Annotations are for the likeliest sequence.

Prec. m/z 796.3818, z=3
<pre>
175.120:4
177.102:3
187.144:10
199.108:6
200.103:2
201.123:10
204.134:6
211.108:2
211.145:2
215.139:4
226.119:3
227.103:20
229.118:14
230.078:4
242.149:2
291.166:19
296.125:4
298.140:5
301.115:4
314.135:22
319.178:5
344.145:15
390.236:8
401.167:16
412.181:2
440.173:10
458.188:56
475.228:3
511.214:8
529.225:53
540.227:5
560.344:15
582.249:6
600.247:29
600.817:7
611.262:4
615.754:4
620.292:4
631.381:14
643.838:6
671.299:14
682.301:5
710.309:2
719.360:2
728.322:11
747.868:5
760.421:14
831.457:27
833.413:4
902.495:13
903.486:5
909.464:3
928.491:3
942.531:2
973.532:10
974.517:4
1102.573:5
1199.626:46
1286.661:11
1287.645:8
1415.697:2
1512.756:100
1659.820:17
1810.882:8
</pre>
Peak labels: 204.134 is y2 +GK, 291.166 is y3 +S, 390.236 is y4 +V, 560.344 is y6 +GL, 631.381 is y7 +A, 760.421 is y8 +E, 831.457 is y9 +A, 902.495 is y10 +A, 973.532 is y11 +A, 1102.573 is y12 +E, 1199.626 is y13 +P, 1286.661 is y14 +S, 643.838 is y14 2+, 1415.697 is y15 +E, 1512.756 is y16 +P, 1659.820 is y17 +F, 229.118 is b2 +(fo)-SI, 344.145 is b3 +D, 401.167 is b4 +G, 458.188 is b5 +G, 529.225 is b6 +A, 671.299 is b8 +AA, 728.322 is b9 +G, 747.868 is y16-H2O 2+, 211.108 is b2-H2O, 440.173 is b5-H2O, 511.214 is b6-H2O, 582.249 is b7-H2O, 710.309 is b9-H2O, 201.123 is a2, 199.108 is internal-PE-CO, 200.103 is internal-GAA, 227.103 is internal-PE, 230.078 is internal-DGG, 242.149 is internal-AGL, 296.125 is internal-PES-H2O, 298.140 is internal-PEA, 301.115 is internal-DGGA, 314.135 is internal-PES, 540.227 is internal-PESPE
Possible sequences:
1. (fo)-SIDGGAAAGFPESPEAAAEAGLVSGK [strong]
PTMs: formylation on the N-terminus | Molecular formula: C102H159N27O39 | Calculated mass: 2386.1288 Da | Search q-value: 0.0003 | Precursor neutral mass: 2386.124 Da | Residues whose order the peaks leave open: S1-I2, G21-L22, G25-K26

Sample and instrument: The biological source of the sample is Arabidopsis thaliana. Conditions of this sample: strain: Col-0; material: root; treatment: biotin 150 µM, 1 h; extract: streptavidin pull-down of biotinylated proteins. Proteolysis was carried out with trypsin. The mass spectrometer was Q Exactive HF. Processing: isotope clusters collapsed and converted to charge 1; other peaks left as measured.